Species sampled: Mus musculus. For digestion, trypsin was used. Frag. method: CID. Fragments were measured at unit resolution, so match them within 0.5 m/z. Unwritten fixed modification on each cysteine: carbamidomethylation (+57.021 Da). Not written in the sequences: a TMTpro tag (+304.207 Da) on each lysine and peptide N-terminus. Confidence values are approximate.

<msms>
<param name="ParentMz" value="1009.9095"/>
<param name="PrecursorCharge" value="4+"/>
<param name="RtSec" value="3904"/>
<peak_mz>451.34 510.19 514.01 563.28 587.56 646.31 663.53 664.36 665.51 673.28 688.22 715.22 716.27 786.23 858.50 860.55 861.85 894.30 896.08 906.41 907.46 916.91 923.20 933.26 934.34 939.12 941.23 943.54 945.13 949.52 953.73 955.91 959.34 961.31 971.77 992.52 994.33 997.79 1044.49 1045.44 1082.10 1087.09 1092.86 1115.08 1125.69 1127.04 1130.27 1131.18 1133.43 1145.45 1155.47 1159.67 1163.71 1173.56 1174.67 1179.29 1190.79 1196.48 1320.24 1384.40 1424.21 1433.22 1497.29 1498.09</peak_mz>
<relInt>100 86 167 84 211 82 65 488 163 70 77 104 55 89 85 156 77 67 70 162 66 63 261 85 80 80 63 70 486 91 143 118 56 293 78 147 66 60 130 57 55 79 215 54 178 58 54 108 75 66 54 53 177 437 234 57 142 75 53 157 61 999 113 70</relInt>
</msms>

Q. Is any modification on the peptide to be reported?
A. Yes. To report: oxidation on M26 and phosphorylation on S28.

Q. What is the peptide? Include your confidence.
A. EETPPSVEPEEEEDTEDAGLDDWEAM[+15.9949]AS[+79.9663]DEER
Reliability: almost certain, 99%

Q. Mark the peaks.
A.
mz,ion
715.22,y(5)
786.23,y(6)
933.26,y(7)
1133.43,y(9)
860.55,y(14)^2+
953.73,y(16)^2+
1125.69,y(19)^2+
1190.79,y(20)^2+
1384.40,y(23)^2+
1497.29,y(25)^2+
563.28,b(2)
664.36,b(3)
858.50,b(5)
1044.49,b(7)
1173.56,b(8)
1159.67,b(18)^2+
688.22,y(6)-H3PO4
906.41,y(8)-H3PO4
646.31,b(3)-H2O
1155.47,b(8)-H2O
1115.08,b(17)-H2O^2+
665.51,b(3) isotope
716.27,y(5) isotope
907.46,y(8)-H3PO4 isotope
1045.44,b(7) isotope
1174.67,b(8) isotope

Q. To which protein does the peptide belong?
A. Eukaryotic translation initiation factor 5B (Eif5b, Q05D44), residues 483 to 514.

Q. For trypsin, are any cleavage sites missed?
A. No missed cleavages.

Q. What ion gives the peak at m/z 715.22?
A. That's y(5) at m/z 715.22, in other words the last 5 residues (SDEER), charge 1+.

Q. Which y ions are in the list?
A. y5, y6, y7, y9, y14, y16, y19, y20, y23 and y25.